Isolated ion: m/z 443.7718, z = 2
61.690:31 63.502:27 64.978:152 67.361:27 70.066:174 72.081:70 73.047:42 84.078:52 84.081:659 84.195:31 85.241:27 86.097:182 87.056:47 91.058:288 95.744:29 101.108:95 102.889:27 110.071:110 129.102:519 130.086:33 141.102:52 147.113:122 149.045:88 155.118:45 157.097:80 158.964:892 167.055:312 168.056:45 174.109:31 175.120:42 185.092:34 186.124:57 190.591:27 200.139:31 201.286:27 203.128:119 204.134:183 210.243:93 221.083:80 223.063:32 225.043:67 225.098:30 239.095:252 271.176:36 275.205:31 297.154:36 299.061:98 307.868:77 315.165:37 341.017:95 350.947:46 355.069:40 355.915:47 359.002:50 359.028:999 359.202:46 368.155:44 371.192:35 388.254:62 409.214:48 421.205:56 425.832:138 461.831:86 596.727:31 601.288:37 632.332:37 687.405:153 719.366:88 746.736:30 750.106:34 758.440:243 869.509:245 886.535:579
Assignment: KAAEVALGK, probability 90%
PTMs: none
Precursor error: +0.8 ppm
Matched intensity: 34%
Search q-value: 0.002
Source protein: Thiamine thiazole synthase (thi4, A0A060HED3)
Taxon: Nitrososphaera viennensis
Neutral mass: 885.529 Da
Order taken from the database: E4-V5, A6-L7
Fragment annotation:
y1: 147.11
y2: 204.13
y4: 388.25
y7: 687.41
y8: 758.44
b2: 200.14
b3: 271.18
y1-H2O: 129.10
y1-NH3: 130.09
y2-H2O: 186.12
a1: 101.11
prec: 886.54
immonium V: 72.08
immonium K-NH3: 84.08
immonium L/I: 86.10

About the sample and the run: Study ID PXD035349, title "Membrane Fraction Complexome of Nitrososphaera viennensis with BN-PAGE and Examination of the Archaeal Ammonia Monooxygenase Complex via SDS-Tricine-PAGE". The sample analysed here came from Nitrososphaera viennensis EN76. Membrane fractions were isolated by ultracentrifugation, solubilised with DDM and separated by 3-12% BN-PAGE or 15% SDS-Tricine-PAGE. Gel bands were reduced, alkylated and digested with trypsin, chymotrypsin or GluC, then desalted on C18 StageTips. Analysis by nanoLC-MS/MS on a Q Exactive HF-X with HCD. Experimental condition: strain: EN76; material: membrane fraction; medium: freshwater medium with ammonium chloride and pyruvate; setting: continuous bioreactor culture; extract: n-dodecyl-beta-D-maltoside solubilised membrane proteins, gel bands. The proteins underwent trypsin digestion. The peak lists were processed by MaxQuant, which moves fragments of known charge to their 1+ m/z.